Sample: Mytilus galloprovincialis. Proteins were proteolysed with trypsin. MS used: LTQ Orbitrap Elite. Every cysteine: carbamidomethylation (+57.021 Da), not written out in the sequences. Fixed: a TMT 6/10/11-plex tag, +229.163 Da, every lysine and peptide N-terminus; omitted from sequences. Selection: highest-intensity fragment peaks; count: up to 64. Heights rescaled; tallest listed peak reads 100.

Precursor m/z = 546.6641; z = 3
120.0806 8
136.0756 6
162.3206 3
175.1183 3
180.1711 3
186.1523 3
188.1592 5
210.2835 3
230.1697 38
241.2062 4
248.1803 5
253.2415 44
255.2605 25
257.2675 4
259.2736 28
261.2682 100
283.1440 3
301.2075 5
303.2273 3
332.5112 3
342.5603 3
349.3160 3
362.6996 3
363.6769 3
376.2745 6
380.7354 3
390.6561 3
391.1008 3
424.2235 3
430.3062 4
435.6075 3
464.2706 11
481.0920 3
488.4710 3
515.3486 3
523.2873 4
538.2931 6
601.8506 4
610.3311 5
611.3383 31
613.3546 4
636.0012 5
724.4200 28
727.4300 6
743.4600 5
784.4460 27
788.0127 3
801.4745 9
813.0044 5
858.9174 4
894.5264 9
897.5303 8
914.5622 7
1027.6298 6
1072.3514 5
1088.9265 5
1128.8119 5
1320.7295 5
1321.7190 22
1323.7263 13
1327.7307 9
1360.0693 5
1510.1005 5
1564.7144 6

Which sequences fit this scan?
1. AYFIIGPDRK (confidence 99%)

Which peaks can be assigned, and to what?
120.0806 immonium F, 136.0756 immonium Y, 230.1697 whole tag, 301.2075 b1, 376.2745 y1, 424.2235 internal YFI, 464.2706 b2, 515.3486 y2-NH3, 611.3383 b3, 724.4200 b4, 727.4300 y4-NH3, 784.4460 y5-NH3, 801.4745 y5, 894.5264 b6, 897.5303 y6-NH3, 914.5622 y6

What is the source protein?
Peroxiredoxin 6, 1-Cys peroxiredoxin (MGAL_10B004040, A0A8B6FA66), residues 137 to 146.

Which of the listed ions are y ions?
y1, y5 and y6.